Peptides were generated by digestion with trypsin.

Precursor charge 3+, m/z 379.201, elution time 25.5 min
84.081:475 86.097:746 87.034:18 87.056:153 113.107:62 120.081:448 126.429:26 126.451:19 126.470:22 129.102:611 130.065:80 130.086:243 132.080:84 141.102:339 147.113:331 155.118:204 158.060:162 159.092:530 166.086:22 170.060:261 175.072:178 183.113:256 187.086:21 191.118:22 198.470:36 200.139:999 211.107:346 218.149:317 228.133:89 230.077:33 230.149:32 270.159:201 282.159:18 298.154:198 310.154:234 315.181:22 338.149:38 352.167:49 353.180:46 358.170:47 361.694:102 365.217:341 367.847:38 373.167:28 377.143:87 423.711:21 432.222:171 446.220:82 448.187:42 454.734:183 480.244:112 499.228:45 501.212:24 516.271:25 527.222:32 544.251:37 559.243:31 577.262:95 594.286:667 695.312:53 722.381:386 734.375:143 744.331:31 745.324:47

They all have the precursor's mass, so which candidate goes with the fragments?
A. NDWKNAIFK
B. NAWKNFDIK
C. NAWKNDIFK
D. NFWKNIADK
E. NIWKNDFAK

E, that is, NIWKNDFAK.

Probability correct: 0.99
Fragment assignments: y1+ at 147.113 | y2+ at 218.149 | y3+ at 365.217 | y3++ at 183.113 | y4+ at 480.244 | y5+ at 594.286 | y6+ at 722.381 | y6++ at 361.694 | y7++ at 454.734 | b2+ at 228.133 | y1-H2O+ at 129.102 | y1-NH3+ at 130.086 | y5-NH3+ at 577.262 | y6-NH3++ at 353.180 | y7-NH3++ at 446.220 | b2-NH3+ at 211.107 | a1+ at 87.056 | a2+ at 200.139 | internal-ND at 230.077 | internal-WK at 315.181 | internal-KND at 358.170 | internal-NDF at 377.143 | internal-WKND at 544.251 | immonium K-NH3 at 84.081 | immonium L/I at 86.097 | immonium F at 120.081 | immonium W at 159.092